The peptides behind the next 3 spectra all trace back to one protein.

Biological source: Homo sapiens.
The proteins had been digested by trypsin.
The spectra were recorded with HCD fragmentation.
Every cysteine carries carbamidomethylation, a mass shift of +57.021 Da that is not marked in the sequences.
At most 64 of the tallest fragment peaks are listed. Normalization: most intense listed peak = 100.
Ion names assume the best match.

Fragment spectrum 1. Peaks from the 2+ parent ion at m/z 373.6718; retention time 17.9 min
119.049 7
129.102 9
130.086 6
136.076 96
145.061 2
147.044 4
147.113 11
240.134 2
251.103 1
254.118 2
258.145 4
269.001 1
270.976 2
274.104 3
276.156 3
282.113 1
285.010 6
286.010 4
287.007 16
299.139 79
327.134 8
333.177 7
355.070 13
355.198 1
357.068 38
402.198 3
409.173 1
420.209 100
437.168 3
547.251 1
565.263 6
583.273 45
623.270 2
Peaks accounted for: y1 +K 147.113; y2 +E 276.156; y3 +G 333.177; y4 +S 420.209; y5 +Y 583.273; b2 +YY 327.134; y1-18 129.102; y1-17 130.086; y2-18 258.145; y4-18 402.198; y5-18 565.263; a2 299.139; int. SG 145.061; int. YS 251.103; int. SGE 274.104; int. YSGE 437.168; Y immonium 136.076
Top candidate: YYSGEK
Assignment confidence: 0.99

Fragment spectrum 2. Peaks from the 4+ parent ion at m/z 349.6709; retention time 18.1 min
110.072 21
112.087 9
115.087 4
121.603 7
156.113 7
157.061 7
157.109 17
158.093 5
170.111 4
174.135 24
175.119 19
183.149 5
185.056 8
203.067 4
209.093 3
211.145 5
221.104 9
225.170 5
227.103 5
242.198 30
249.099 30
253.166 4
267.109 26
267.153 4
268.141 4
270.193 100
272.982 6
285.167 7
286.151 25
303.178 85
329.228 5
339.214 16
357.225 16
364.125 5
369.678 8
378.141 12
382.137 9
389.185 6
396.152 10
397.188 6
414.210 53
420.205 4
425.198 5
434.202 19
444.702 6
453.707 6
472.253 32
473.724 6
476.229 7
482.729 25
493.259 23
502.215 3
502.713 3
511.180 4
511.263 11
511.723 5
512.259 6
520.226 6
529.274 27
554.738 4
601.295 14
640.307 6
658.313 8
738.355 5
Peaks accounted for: y1 +R 175.119; y2 +Q 303.178; y4 +PE 529.274; y5 +E 658.313; y8^2 +DEH 520.226; b2 +RL 270.193; b3 +S 357.225; b4 +D 472.253; b5 +E 601.295; b6 +H 738.355; b6^2 369.678; b7^2 +E 434.202; b8^2 +P 482.729; y1-18 157.109; y1-17 158.093; y2-18 285.167; y2-17 286.151; y3-18 414.210; y4-18 511.263; y5-18 640.307; y6-18^2 389.185; y7-18^2 453.707; y9-18^2 554.738; b2-17 253.166; b3-18 339.214; b3-18^2 170.111; b7-18^2 425.198; b8-18^2 473.724; a2 242.198; a3 329.228; int. SD-18 185.056; int. SD 203.067; int. EP-18 209.093; int. EP 227.103; int. EH-18 249.099; int. EH 267.109; int. DEH-18 364.125; int. EHE-18 378.141; int. DEH 382.137; int. EHE 396.152; int. DEHE 511.180; H immonium 110.072; R-17 immonium 112.087
Top candidate: RLSDEHEPEQR
Assignment confidence: 0.99

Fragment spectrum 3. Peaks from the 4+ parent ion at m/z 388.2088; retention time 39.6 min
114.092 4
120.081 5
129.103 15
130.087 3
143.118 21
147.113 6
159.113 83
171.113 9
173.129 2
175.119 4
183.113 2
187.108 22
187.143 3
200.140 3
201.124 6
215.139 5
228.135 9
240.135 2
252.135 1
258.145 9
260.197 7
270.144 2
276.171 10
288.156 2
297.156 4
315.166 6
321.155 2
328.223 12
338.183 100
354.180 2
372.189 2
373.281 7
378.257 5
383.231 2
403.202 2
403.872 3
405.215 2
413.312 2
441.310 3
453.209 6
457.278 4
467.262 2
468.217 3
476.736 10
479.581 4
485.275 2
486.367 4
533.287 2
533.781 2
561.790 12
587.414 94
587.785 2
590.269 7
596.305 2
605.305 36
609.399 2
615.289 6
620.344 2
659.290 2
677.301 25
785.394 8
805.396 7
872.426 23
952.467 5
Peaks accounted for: y1 +R 175.119; y2 +Y 338.183; y3 +D 453.209; y4 +H 590.269; y5 +S 677.301; y6 +K 805.396; y6^2 403.202; y7 +F 952.467; y7^2 476.736; y9^2 +GI 561.790; y10^2 +S 605.305; y10^3 403.872; y13^3 +GGI 479.581; b2 +IG 171.113; b3 +G 228.135; b6 +ISG 485.275; y2-17 321.155; y5-18 659.290; y10-18^2 596.305; b6-18 467.262; a2 143.118; a3 200.140; a6 457.278; int. IS-28 173.129; int. IS-18 183.113; int. IS 201.124; int. GIS-18 240.135; int. GIS 258.145; int. FK 276.171; int. GGIS 315.166; int. SGIF 405.215; int. KSHD 468.217; F immonium 120.081
Top candidate: IGGISGIFKSHDYR
Assignment confidence: 0.99

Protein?
Lariat debranching enzyme (DBR1, Q9UK59).

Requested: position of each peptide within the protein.
YYSGEK (67-72), IGGISGIFKSHDYR (120-133), RLSDEHEPEQR (512-522).

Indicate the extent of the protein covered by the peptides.
Sequence coverage: 31/544 residues, 6%.